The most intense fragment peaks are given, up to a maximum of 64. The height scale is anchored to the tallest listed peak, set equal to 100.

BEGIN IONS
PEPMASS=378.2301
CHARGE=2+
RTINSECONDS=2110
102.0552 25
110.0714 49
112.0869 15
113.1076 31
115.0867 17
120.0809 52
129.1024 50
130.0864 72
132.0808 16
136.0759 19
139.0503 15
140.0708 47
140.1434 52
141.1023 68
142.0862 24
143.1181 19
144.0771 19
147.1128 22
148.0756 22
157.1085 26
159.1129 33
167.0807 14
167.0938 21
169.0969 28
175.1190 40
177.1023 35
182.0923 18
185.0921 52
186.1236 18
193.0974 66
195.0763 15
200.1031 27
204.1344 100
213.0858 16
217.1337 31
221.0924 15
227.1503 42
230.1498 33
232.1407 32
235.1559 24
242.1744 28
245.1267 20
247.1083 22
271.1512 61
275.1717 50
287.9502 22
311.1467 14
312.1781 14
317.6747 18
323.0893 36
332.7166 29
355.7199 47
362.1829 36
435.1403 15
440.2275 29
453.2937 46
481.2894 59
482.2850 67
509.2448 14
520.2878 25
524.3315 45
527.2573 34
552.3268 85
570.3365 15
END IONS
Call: unassigned
Measured neutral mass: 754.446 Da

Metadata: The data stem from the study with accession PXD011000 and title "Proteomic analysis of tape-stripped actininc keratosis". The material is from Homo sapiens. The sample: material: skin stratum corneum (tape strip); clinical group: actinic keratosis lesion. Enzyme used for proteolysis: trypsin. Fragmentation was carried out by HCD, with Q Exactive as the instrument.